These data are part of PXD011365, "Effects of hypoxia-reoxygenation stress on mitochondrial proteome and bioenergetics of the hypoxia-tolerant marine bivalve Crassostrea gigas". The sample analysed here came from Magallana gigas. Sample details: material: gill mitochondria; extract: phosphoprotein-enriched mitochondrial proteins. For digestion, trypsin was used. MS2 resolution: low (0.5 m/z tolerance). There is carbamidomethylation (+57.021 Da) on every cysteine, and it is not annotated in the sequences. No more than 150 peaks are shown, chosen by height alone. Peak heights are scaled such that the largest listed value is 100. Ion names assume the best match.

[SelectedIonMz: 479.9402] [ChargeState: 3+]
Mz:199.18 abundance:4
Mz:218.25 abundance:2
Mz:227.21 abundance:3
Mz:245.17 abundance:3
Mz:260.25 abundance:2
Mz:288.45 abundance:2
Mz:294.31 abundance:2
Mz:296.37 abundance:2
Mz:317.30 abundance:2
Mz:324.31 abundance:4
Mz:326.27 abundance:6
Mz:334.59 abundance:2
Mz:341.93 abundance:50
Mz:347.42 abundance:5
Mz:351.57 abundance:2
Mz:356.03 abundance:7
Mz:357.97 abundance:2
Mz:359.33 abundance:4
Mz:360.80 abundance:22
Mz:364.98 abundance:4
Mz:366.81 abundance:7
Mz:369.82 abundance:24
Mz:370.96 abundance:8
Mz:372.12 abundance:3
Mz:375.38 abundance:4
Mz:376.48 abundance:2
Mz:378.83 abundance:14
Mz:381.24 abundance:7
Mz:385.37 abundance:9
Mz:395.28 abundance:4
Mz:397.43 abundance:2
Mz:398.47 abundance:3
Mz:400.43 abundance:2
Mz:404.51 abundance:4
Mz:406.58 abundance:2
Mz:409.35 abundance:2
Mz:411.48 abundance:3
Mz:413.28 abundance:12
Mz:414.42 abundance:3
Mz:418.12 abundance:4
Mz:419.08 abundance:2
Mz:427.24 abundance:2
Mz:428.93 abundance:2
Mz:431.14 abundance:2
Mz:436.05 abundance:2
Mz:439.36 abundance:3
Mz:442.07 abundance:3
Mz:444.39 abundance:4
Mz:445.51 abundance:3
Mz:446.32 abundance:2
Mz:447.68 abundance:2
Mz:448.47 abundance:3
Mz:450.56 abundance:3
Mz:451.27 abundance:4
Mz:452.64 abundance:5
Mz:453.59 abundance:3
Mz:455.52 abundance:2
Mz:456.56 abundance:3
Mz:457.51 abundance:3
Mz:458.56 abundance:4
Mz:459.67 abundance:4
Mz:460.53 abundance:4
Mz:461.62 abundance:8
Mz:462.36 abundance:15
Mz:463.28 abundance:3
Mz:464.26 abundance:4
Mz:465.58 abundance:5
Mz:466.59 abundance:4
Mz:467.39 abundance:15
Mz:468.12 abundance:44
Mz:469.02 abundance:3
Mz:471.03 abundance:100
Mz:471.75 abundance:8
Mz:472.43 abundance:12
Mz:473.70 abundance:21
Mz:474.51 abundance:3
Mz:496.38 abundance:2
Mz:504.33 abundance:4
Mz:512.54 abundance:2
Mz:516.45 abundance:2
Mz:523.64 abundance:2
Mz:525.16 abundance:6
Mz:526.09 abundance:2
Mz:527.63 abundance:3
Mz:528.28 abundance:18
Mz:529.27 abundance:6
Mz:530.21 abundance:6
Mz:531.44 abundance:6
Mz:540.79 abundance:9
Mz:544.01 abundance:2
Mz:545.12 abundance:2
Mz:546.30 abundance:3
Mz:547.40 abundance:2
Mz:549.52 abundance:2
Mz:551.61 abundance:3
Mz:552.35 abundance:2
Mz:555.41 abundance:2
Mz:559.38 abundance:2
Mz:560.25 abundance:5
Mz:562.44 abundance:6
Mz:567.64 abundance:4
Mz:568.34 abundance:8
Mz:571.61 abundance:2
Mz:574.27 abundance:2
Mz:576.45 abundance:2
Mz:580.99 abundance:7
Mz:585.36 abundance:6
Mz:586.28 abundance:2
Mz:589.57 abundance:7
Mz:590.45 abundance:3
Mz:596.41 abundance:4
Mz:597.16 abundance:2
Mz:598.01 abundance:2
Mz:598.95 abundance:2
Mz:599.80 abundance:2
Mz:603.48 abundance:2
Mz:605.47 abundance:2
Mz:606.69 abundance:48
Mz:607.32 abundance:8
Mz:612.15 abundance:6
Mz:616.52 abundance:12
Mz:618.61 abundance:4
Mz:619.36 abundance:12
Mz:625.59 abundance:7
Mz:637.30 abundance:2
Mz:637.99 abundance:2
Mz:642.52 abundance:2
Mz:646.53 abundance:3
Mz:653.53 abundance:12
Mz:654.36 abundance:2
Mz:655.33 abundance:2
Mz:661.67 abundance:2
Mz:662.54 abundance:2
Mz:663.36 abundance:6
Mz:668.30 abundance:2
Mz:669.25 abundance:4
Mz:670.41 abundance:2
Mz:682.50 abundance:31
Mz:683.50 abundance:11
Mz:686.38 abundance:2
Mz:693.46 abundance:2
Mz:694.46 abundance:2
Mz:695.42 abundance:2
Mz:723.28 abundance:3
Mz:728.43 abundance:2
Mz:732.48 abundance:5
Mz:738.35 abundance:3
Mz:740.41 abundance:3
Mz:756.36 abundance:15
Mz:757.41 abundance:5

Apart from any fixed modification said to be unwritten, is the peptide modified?
No.

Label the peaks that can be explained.
m/z 359.33: y3
m/z 472.43: y4
m/z 682.50: y6
m/z 341.93: y6(2+)
m/z 385.37: y7(2+)
m/z 756.36: b9
m/z 378.83: b9(2+)
m/z 616.52: y13-H2O(2+)
m/z 369.82: b9-H2O(2+)
m/z 683.50: y6 isotope
m/z 757.41: b9 isotope

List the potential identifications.
* STAHGASGSPLIVIK | high, 99%

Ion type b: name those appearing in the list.
b9.

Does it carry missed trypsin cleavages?
Missed cleavages: none.

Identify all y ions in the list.
y3, y4, y6 and y7.

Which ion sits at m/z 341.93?
The ion y6(2+) gives the peak at m/z 341.93; it corresponds to the last 6 residues (PLIVIK), charge 2+.